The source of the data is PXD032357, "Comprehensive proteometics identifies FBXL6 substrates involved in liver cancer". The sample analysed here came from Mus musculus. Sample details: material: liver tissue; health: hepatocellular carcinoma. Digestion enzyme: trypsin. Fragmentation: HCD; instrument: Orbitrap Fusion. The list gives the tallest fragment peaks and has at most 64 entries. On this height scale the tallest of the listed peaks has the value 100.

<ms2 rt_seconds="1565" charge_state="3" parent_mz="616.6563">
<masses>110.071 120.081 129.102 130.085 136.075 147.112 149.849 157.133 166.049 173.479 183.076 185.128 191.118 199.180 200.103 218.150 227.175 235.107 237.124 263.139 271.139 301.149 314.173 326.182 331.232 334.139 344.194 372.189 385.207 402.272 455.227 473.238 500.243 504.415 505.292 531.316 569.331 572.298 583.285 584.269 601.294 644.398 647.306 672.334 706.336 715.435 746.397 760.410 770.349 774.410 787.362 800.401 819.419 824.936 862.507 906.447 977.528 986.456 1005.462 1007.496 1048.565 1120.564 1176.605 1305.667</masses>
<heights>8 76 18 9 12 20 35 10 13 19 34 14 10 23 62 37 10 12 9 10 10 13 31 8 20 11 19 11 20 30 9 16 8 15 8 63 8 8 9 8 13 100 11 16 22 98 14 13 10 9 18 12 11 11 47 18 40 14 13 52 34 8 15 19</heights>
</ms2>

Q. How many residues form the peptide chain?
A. The peptide is 16 residues long.

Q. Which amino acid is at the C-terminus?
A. Lysine, i.e. K.

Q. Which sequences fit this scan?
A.
- AQTK[+114.0429]EQADFAIEALAK [90%]
- AQTK[+114.0429]EQADFALEALAK [10%]
The sequence fits with Ile and with Leu.

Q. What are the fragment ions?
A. 120.081 Imm-F | 129.102 y1-H2O | 130.085 y1-NH3 | 147.112 y1 | 157.133 int(AI-CO) | 183.076 b2-NH3 | 185.128 int(AI) | 200.103 b2 | 218.150 y2 | 263.139 b4-H2O(2+) | 301.149 b3 | 314.173 int(AIE) | 326.182 int(TK[+114.0429]-H2O) | 331.232 y3 | 334.139 int(ADF) | 344.194 int(TK[+114.0429]) | 372.189 int(K[+114.0429]E) | 385.207 int(AIEA) | 402.272 y4 | 455.227 int(TK[+114.0429]E-H2O) | 473.238 int(TK[+114.0429]E) | 500.243 int(K[+114.0429]EQ) | 531.316 y5 | 601.294 int(QTK[+114.0429]E) | 644.398 y6 | 672.334 b5 | 715.435 y7 | 774.410 y13(2+) | 800.401 b6 | 824.936 y14(2+) | 862.507 y8 | 977.528 y9 | 986.456 b8 | 1048.565 y10 | 1176.605 y11 | 1305.667 y12